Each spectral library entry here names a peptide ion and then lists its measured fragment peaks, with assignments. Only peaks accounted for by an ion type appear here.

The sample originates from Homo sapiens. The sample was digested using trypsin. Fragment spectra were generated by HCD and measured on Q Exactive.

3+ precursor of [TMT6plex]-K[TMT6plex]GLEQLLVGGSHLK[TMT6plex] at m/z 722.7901
110.072 | 258 Imm-H
230.170 | 999 tag ion
313.713 | 100 y_3^2+
376.276 | 713 y_1
414.248 | 122 y_6^2+
443.792 | 294 b_4^2+
463.785 | 89 y_7^2+
489.360 | 412 y_2
507.822 | 847 b_5^2+
564.364 | 866 b_6^2+
587.430 | 62 b_1
612.387 | 96 b_7-17^2+
620.906 | 633 b_7^2+
626.421 | 147 y_3
670.443 | 147 b_8^2+
713.454 | 91 y_4
717.122 | 59 prec-17^3+
770.472 | 128 y_5
827.494 | 527 y_6
886.580 | 106 b_4
926.564 | 319 y_7
986.642 | 68 a_5
1014.636 | 131 b_5
1039.647 | 141 y_8
1127.726 | 114 b_6
1240.808 | 80 b_7
Certainty: 0.99